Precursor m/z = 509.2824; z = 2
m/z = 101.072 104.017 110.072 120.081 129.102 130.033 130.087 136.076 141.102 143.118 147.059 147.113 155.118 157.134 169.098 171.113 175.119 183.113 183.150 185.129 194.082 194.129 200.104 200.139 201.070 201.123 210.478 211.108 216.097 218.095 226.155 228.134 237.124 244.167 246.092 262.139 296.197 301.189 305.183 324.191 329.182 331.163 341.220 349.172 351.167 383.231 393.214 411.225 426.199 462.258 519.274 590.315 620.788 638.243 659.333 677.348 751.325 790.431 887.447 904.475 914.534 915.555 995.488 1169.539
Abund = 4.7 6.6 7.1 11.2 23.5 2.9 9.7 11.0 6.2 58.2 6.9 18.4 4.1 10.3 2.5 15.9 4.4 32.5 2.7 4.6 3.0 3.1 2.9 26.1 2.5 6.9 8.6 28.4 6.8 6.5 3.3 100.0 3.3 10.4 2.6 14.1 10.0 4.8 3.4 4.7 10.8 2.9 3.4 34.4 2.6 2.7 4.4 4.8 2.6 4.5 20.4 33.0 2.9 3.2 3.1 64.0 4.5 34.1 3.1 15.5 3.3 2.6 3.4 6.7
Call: LNISAGISDK - near certain
PTMs: none
Source protein: Aminodeoxychorismate lyase (pabC, P28821)
Residues: 90-99
Order not fixed by the main ion series: none
Peak annotations: {"129.102": "y1-H2O", "130.087": "y1-NH3", "143.118": "GI-CO internal", "147.113": "y1", "171.113": "GI internal", "183.113": "IS-H2O internal", "200.139": "a2", "201.123": "IS internal", "211.108": "b2-NH3", "216.097": "SAG internal", "228.134": "b2", "262.139": "y2", "324.191": "b3-NH3", "329.182": "ISAG internal", "331.163": "y3-H2O", "341.220": "b3", "349.172": "y3", "411.225": "b4-NH3", "462.258": "y4", "519.274": "y5", "590.315": "y6", "659.333": "y7-H2O", "677.348": "y7", "790.431": "y8", "887.447": "y9-NH3", "904.475": "y9"}

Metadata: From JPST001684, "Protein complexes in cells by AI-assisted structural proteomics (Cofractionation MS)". Derived from Bacillus subtilis subsp. subtilis str. 168. Recorded for this sample: strain: 168. The proteins were cleaved with trypsin. Note that the instrument was Q Exactive.